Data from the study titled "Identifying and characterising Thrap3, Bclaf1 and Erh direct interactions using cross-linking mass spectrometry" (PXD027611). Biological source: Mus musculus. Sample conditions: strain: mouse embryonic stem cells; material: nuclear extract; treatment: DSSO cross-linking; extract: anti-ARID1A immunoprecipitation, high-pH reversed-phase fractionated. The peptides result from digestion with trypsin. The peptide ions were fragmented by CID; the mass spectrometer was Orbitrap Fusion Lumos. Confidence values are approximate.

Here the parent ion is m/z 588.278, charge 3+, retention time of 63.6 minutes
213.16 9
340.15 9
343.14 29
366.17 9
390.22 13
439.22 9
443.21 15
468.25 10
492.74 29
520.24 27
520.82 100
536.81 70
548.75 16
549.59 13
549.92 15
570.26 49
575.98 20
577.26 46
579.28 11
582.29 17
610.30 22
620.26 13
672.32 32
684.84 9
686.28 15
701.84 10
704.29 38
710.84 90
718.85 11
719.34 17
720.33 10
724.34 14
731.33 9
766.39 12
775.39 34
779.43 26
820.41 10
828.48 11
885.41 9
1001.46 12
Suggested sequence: PGGMPGLGGPGPGPGASEDR
P(correct): 0.90
Molecular formula: C73H115N23O26S; Matched intensity: 27%; Bonds covered: 6 of 19; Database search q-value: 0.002; Neutral mass: 1761.812 Da; Order not shown by the fragments: P1-M4, P5-L7, P10-G11, P12-G13, P14-R20
Peak identities:
* 731.33 = y7
* 366.17 = y7++
* 885.41 = y9
* 443.21 = y9++
* 520.24 = y11++
* 548.75 = y12++
* 710.84 = y16++
* 343.14 = b4
* 610.30 = b7
* 724.34 = b9
* 701.84 = y16-H2O++